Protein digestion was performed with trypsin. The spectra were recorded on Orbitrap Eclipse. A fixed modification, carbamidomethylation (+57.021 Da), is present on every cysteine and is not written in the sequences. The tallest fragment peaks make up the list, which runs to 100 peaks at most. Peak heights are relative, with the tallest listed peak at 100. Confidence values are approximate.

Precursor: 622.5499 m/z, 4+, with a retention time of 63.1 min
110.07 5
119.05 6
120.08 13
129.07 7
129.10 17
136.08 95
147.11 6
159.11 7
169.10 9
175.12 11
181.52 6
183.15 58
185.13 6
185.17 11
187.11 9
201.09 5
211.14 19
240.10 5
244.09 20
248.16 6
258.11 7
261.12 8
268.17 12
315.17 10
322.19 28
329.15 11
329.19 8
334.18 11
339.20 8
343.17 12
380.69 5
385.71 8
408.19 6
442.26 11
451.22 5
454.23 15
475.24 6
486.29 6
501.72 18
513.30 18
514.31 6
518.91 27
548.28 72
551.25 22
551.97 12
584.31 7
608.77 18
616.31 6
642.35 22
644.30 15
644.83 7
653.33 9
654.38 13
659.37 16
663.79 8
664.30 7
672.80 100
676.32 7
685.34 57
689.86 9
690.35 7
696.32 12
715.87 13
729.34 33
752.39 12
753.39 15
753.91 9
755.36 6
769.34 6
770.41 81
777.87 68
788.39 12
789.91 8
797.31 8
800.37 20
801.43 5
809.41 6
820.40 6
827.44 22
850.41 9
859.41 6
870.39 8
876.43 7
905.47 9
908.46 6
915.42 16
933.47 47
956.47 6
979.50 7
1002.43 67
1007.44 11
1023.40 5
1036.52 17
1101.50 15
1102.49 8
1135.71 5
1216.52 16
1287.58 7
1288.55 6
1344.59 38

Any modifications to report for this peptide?
No, none.

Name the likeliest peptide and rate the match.
1) KEALAEQYPIGADVSDDHPEFR (confidence 0.99)

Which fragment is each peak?
110.07 = H immonium, 120.08 = F immonium, 129.07 = int. GA, 136.08 = Y immonium, 159.11 = int. VS-28, 169.10 = int. VS-18, 175.12 = y1, 183.15 = int. PI-28, 185.13 = int. AL, 187.11 = int. VS, 201.09 = int. EA, 211.14 = int. PI, 240.10 = int. EQ-18, 244.09 = int. GAD, 258.11 = int. EQ, 261.12 = int. YP, 268.17 = int. PIG, 322.19 = y2, 329.15 = int. AEQ, 329.19 = b3, 339.20 = int. PIGA, 385.71 = b7^2, 442.26 = b4, 454.23 = int. PIGAD, 501.72 = y8^2, 513.30 = b5, 518.91 = y14^3, 548.28 = y4, 551.25 = y9^2, 608.77 = y10^2, 642.35 = b6, 663.79 = y12-18^2, 672.80 = y12^2, 685.34 = y5, 729.34 = y13^2, 752.39 = b7-18, 753.39 = b7-17, 770.41 = b7, 777.87 = y14^2, 800.37 = y6, 905.47 = a8, 933.47 = b8, 1002.43 = y8, 1101.50 = y9, 1216.52 = y10, 1287.58 = y11, 1344.59 = y12